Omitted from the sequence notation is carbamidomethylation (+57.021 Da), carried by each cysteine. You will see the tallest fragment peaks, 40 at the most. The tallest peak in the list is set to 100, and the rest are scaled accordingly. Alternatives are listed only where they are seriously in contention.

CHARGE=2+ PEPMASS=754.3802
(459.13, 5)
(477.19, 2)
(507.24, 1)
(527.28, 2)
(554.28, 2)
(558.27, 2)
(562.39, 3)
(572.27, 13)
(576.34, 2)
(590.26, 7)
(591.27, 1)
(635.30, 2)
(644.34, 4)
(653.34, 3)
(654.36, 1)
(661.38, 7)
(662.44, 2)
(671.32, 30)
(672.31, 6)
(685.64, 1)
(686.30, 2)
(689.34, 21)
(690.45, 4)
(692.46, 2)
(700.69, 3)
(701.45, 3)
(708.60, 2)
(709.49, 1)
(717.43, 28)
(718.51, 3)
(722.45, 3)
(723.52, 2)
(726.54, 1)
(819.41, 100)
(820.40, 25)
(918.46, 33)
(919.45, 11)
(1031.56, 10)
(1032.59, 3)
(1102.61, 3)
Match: GGFGSAIVPSGASTGSR (confidence 90%)
Modified residues: none | Calculated mass: 1506.7427 Da | Share of listed intensity explained: 82% | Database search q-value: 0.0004 | Observed mass: 1506.746 Da | Specificity: one end was not made by the enzyme
Fragment ions:
| m/z | ion |
|---|---|
| 507.24 | y5 |
| 635.30 | y7 |
| 722.45 | y8 |
| 819.41 | y9 |
| 918.46 | y10 |
| 1031.56 | y11 |
| 1102.61 | y12 |
| 477.19 | b6 |
| 590.26 | b7 |
| 689.34 | b8 |
| 459.13 | b6-H2O |
| 572.27 | b7-H2O |
| 671.32 | b8-H2O |
| 562.39 | a7 |
| 661.38 | a8 |
| 591.27 | b7+i |
| 672.31 | b8-H2O+i |
| 690.45 | b8+i |
| 723.52 | y8+i |
| 820.40 | y9+i |
| 919.45 | y10+i |
| 1032.59 | y11+i |

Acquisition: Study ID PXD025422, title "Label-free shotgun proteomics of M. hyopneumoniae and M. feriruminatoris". Species listed for the study: Mesomycoplasma hyopneumoniae 232 and Mycoplasma feriruminatoris. Sample details: strain: 232; material: cells; medium: Hayflick medium without glucose with 0.5% sodium pyruvate; time: 48 h growth. Proteins were subjected to digestion with trypsin. The measurements used LTQ Orbitrap Velos as the mass spectrometer and CID for fragmentation. Fragment tolerance: 0.5 m/z.